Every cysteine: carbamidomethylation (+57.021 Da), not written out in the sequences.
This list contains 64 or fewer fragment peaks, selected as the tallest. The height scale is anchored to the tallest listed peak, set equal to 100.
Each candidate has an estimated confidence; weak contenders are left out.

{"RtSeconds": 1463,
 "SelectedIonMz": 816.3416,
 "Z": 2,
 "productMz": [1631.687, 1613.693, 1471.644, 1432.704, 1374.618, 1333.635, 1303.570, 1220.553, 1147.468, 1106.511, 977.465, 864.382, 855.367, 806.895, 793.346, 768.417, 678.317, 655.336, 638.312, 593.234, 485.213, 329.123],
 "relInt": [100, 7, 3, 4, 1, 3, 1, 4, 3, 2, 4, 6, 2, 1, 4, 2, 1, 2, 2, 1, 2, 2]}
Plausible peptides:
1. CPAGVYEYVEDDSK (90%)
Mods: only the fixed ones
Precursor error: -8.2 ppm
Bond coverage: 5 of 13
Species: Periconia digitata
Measured neutral mass: 1630.669 Da
Cleavage: one end was not made by the enzyme
Order taken from the database: P2-A3, G4-V5, Y6-E7, Y8-V9, E10-K14
Matched peaks: 593.234 = y5 | 855.367 = y7 | 1147.468 = y9 | 1303.570 = y11 | 1471.644 = y13 | 329.123 = b3 | 485.213 = b5

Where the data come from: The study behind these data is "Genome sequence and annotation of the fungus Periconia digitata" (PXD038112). Sample origin: Periconia digitata. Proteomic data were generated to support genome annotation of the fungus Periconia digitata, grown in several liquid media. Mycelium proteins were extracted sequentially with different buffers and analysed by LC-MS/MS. Sample conditions: strain: Y3 (CNCM I-4278); material: mycelium. The proteins underwent trypsin digestion. Mass spectrometer used: timsTOF Pro.